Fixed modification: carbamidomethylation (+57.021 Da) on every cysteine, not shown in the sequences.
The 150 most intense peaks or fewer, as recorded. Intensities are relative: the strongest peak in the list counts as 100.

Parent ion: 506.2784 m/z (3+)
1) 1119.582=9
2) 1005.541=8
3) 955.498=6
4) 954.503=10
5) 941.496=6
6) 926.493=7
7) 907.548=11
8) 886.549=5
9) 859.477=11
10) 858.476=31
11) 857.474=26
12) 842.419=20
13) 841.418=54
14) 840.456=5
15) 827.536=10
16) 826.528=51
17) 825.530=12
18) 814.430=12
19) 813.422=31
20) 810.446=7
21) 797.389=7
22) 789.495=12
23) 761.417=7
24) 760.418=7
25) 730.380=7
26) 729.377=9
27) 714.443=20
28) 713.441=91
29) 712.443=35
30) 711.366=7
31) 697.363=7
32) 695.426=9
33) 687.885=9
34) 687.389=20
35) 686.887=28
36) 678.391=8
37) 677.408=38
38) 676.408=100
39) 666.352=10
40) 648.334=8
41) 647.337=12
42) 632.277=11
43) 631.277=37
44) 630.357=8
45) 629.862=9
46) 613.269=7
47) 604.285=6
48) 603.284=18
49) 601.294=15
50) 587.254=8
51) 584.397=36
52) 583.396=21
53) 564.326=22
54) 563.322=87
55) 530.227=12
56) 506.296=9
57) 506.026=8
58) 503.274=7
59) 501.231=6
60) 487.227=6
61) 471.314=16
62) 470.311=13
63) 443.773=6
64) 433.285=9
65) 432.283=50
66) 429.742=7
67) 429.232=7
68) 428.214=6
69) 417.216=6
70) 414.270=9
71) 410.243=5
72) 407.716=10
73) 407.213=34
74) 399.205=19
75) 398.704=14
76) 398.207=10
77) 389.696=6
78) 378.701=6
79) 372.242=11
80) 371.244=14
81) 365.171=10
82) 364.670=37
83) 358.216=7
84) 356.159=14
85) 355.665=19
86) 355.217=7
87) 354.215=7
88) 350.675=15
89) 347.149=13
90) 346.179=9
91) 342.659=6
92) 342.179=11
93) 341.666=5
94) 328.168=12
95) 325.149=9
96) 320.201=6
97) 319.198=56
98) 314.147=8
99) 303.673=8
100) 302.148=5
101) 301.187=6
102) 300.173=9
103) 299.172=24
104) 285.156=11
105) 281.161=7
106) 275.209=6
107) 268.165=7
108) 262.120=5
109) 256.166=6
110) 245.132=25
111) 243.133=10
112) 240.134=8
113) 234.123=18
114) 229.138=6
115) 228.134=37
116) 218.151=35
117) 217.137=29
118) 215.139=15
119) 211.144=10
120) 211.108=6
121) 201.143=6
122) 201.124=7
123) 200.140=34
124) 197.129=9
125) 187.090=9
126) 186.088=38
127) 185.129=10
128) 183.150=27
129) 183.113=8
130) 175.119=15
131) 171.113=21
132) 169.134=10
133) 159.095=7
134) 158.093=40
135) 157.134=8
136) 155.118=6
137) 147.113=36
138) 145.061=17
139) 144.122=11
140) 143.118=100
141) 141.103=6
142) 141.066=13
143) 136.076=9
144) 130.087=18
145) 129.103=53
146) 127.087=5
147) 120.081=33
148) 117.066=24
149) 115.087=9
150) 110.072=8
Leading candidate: GSNDRTPIIMLTAK [99%]
Theoretical neutral mass: 1515.8079 Da
Mass error: +3.6 ppm
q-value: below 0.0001
Labelled peaks: 117.066 a2, 129.103 y1-H2O, 130.087 y1-NH3, 145.061 b2, 147.113 y1, 200.140 y2-H2O, 201.124 y2-NH3, 201.143 y2-H2O 13C, 218.151 y2, 301.187 y3-H2O, 319.198 y3, 320.201 y3 13C, 328.168 internal MLT-H2O, 346.179 internal MLT, 355.665 b7-H2O²⁺, 356.159 b7-NH3²⁺, 358.216 internal IIM, 364.670 b7²⁺, 365.171 b7²⁺ 13C, 414.270 y4-H2O, 417.216 internal MLTA, 432.283 y4, 433.285 y4 13C, 443.773 y8²⁺, 487.227 internal NDRT, 530.227 b5, 563.322 y5, 564.326 y5 13C, 603.284 a6, 604.285 a6 13C, 613.269 b6-H2O, 629.862 y11²⁺, 631.277 b6, 632.277 b6 13C, 676.408 y6, 677.408 y6 13C, 686.887 y12²⁺, 687.389 y12²⁺ 13C, 687.885 y12²⁺ 13C2, 789.495 y7, 813.422 a8, 814.430 a8 13C, 841.418 b8, 842.419 b8 13C, 886.549 y8, 954.503 b9
Another precursor seems to contribute: NAIEIVPVR [z=2] - 175.119 y1, 186.088 b2, 299.172 b3, 371.244 y3, 428.214 b4, 470.311 y4, 583.396 y5

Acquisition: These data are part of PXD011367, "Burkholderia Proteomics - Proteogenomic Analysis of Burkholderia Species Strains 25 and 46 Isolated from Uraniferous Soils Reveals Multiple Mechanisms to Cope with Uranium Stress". The analysed material came from Burkholderia sp. H5.7(2011). The sample: strain: SRS-46; genome: SAMN08567954; material: cells; treatment: untreated (no uranium); dose: 0 µM uranium; time: 1 day; medium: 4 M medium with 0.04% yeast extract. The peptides result from digestion with trypsin. Spectra from Q Exactive.